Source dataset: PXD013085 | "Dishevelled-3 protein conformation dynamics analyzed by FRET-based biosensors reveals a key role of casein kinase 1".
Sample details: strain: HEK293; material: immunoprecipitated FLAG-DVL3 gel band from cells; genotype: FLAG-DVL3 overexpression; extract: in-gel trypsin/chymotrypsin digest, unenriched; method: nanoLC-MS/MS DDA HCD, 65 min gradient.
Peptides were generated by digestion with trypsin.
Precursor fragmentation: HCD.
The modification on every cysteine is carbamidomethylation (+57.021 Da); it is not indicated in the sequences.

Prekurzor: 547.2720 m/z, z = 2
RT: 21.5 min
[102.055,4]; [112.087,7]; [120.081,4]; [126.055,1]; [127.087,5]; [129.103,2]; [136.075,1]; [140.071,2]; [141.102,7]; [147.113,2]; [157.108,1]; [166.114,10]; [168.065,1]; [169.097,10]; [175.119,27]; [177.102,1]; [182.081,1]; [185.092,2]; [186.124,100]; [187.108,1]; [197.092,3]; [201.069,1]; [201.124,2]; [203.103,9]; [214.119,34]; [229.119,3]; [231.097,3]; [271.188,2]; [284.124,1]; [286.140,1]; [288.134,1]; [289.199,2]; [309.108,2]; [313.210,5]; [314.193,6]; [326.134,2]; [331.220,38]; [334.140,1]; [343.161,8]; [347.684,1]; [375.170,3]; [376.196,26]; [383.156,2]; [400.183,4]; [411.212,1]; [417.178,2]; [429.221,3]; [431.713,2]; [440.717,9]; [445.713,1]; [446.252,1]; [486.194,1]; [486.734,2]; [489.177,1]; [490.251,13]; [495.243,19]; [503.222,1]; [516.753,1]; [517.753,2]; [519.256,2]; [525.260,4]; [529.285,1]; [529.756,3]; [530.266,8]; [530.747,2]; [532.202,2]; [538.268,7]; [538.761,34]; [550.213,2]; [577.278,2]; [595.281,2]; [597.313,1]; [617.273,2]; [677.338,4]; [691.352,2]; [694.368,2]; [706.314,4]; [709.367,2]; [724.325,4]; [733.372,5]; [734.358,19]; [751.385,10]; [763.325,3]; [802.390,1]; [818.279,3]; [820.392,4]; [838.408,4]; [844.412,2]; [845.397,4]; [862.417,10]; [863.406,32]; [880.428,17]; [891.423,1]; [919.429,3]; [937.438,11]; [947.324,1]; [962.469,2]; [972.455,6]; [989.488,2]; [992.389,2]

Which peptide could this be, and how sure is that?
1. NVEGFTDRR, probability 0.99

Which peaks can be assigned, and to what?
186.124: a2, 331.220: y2, 214.119: b2, 538.761: parent-NH3^2, 863.406: y7-NH3, 175.119: y1, 376.196: y6^2, 734.358: y6-NH3, 880.428: y7, 490.251: y8^2, 751.385: y6, 862.417: y7-H2O, 440.717: y7^2, 530.266: y4-NH3, 343.161: b3, 112.087: imm R-NH3, 538.268: parent-H2O^2, 314.193: y2-NH3, 313.210: y2-H2O, 733.372: y6-H2O, 102.055: imm E, 400.183: b4, 677.338: y5-NH3, 120.081: imm F, 919.429: b8, 763.325: b7, 197.092: b2-NH3, 429.221: y3-NH3, 229.119: internal VE, 326.134: b3-NH3, 201.124: internal VE-CO, 694.368: y5, 431.713: y7-H2O^2, 962.469: y8-NH3, 383.156: b4-NH3, 446.252: y3, 157.108: y1-H2O, 347.684: y5^2, 334.140: internal EGF, 529.285: y4-H2O, 286.140: internal VEG